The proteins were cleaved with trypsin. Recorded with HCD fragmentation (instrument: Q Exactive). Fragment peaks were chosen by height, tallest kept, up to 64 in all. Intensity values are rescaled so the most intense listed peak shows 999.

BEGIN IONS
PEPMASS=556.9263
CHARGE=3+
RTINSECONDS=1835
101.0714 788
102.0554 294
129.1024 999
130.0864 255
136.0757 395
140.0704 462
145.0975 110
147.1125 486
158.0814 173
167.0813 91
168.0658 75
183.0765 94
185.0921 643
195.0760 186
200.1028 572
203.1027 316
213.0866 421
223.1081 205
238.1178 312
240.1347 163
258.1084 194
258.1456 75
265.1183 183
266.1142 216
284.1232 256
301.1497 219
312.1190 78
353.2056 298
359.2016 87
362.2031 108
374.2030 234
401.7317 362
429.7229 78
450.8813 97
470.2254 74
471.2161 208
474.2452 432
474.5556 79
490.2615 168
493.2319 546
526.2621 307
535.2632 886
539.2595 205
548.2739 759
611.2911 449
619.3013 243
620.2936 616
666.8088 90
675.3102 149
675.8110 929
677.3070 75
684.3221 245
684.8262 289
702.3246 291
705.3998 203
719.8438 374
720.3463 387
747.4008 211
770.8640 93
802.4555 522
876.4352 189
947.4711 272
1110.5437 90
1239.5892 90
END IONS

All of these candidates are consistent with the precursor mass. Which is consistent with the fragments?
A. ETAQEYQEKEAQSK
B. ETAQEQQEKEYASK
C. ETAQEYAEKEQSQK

C, peptide ETAQEYAEKEQSQK.

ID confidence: 90%
Annotated peaks: 101.0714 [immonium Q], 102.0554 [a(1)], 129.1024 [y(1)-H2O], 130.0864 [y(1)-NH3], 136.0757 [immonium Y], 147.1125 [y(1)], 203.1027 [a(2)], 213.0866 [b(2)-H2O], 258.1456 [y(2)-NH3], 284.1232 [b(3)-H2O], 301.1497 [y(5)-H2O^2], 362.2031 [y(3)], 374.2030 [y(6)^2], 429.7229 [y(7)-H2O^2], 474.2452 [y(8)^2], 490.2615 [y(4)], 611.2911 [y(10)-H2O^2], 619.3013 [y(5)], 620.2936 [y(10)^2], 675.3102 [y(11)-H2O^2], 675.8110 [y(11)-NH3^2], 684.3221 [y(11)^2], 684.8262 [y(11)^2 iso1], 719.8438 [y(12)^2], 720.3463 [y(12)^2 iso1], 747.4008 [y(6)], 876.4352 [y(7)], 947.4711 [y(8)], 1110.5437 [y(9)], 1239.5892 [y(10)]